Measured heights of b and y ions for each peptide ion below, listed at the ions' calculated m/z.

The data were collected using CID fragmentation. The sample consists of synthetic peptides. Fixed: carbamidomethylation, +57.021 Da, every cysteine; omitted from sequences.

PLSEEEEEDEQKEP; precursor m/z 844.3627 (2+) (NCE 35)
556.261 1 b5
630.309 3 y5
685.304 2 b6
722.310 5 b12(2+)
745.336 1 y6
786.831 100 b13(2+)
795.836 3 y13(2+)
814.346 3 b7
874.379 1 y7
943.389 4 b8
1003.421 2 y8
1058.416 4 b9
1132.464 2 y9
1187.459 2 b10
1315.517 8 b11
1443.612 7 b12
1477.581 1 y12
1572.655 1 b13

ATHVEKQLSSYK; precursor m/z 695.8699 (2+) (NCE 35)
310.151 21 b3
397.208 9 y3
397.711 1 b7(2+)
409.219 14 b4
484.240 14 y4
538.262 15 b5
541.298 4 y9(2+)
597.324 11 y5
609.828 100 y10(2+)
622.817 7 b11(2+)
660.351 14 y11(2+)
666.357 8 b6
725.383 13 y6
794.416 5 b7
853.478 24 y7
907.500 13 b8
982.520 50 y8
994.532 6 b9
1081.564 36 b10
1218.648 2 y10
1244.627 8 b11

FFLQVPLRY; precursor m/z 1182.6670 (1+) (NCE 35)
338.182 2 y2
408.228 7 b3
536.287 13 b4
548.319 32 y4
635.355 17 b5
647.388 16 y5
732.408 2 b6
775.446 9 y6
845.492 2 b7
888.530 14 y7
1001.593 100 b8
1035.599 7 y8

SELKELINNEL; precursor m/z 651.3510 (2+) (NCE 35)
217.082 4 b2
261.145 2 y2
330.166 6 b3
375.187 7 y3
407.239 2 b7(2+)
458.261 4 b4
489.230 49 y4
521.282 10 b9(2+)
543.314 10 y9(2+)
585.804 100 b10(2+)
587.304 9 b5
602.314 29 y5
700.388 40 b6
715.398 5 y6
813.472 96 b7
844.441 8 y7
927.515 15 b8
972.536 6 y8
1041.557 8 b9
1085.620 7 y9
1170.600 4 b10

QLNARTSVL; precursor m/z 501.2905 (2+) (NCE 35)
231.170 18 y2
242.150 19 b2
288.179 8 y5(2+)
318.202 3 y3
356.193 4 b3
380.719 8 y7(2+)
386.209 11 b7(2+)
419.250 22 y4
427.230 67 b4
435.743 100 b8(2+)
437.261 15 y8(2+)
575.351 19 y5
583.331 9 b5
646.388 17 y6
684.379 2 b6
760.431 55 y7
771.411 14 b7
870.479 13 b8
873.515 2 y8

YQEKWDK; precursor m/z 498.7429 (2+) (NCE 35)
147.113 7 y1
262.140 9 y2
275.137 18 b4(2+)
292.129 44 b2
417.211 12 y6(2+)
421.172 14 b3
425.690 4 b6(2+)
448.219 22 y3
549.267 5 b4
576.314 22 y4
705.357 100 y5
735.346 8 b5
833.415 10 y6
850.373 35 b6

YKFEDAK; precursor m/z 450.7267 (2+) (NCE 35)
147.113 3 y1
218.150 22 y2
292.166 21 b2
333.177 6 y3
369.195 9 y6(2+)
439.234 5 b3
462.219 5 y4
568.277 3 b4
609.288 100 y5
683.304 33 b5
737.383 6 y6
754.341 4 b6

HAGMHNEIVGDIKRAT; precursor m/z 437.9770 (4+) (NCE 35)
209.103 2 b2
238.153 1 y4(2+)
254.149 3 y7(3+)
267.616 4 b5(2+)
294.695 100 y5(2+)
324.637 6 b6(2+)
347.204 6 y3
380.719 2 y7(2+)
389.158 17 b7(2+)
397.165 3 b4
430.253 1 y8(2+)
445.701 17 b8(2+)
451.581 2 y12(3+)
475.299 12 y4
486.795 6 y9(2+)
495.235 12 b9(2+)
514.268 6 y14(3+)
520.268 1 b14(3+)
523.745 2 b10(2+)
534.224 4 b5
537.947 12 y15(3+)
543.947 1 b15(3+)
551.317 5 y10(2+)
581.259 43 b11(2+)
608.338 7 y11(2+)
760.431 2 y7
777.310 2 b7
890.394 2 b8

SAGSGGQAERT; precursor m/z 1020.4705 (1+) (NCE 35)
405.209 4 y3
476.246 5 y4
545.231 4 b7
604.305 3 y5
616.269 5 b8
661.326 6 y6
718.348 10 y7
745.311 5 b9
805.380 8 y8
862.401 20 y9
901.412 100 b10
933.438 8 y10